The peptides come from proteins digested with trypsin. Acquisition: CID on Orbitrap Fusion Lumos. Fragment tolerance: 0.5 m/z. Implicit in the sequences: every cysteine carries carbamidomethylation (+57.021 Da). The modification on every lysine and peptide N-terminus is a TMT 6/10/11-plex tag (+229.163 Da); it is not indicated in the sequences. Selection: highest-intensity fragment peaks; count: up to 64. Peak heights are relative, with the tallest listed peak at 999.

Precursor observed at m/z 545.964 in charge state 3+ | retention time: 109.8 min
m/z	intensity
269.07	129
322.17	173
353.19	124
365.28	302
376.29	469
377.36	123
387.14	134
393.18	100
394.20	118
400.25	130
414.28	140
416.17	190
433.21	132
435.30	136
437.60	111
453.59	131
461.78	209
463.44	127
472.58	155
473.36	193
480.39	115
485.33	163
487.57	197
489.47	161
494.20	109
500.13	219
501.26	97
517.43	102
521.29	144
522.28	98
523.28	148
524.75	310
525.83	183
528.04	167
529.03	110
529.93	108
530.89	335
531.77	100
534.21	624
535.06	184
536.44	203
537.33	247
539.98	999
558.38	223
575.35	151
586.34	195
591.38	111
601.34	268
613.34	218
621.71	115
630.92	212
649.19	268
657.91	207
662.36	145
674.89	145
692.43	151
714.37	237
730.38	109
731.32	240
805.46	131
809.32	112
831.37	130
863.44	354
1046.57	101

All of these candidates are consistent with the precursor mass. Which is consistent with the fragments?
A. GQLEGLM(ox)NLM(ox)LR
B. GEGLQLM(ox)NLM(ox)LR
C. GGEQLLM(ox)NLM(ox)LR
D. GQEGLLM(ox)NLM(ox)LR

The answer is B, GEGLQLM(ox)NLM(ox)LR. The b and y ion matches total 7 for A, 10 for B, 8 for C and 7 for D.

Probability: 0.99
Identified fragments: b6++ (414.28), b2 (416.17), y3 (435.30), y7++ (461.78), b3 (473.36), parent-H2O+++ (539.98), b4 (586.34), b9++ (601.34), y5 (662.36), b10++ (674.89), b5 (714.37), b11++ (731.32), y6 (809.32)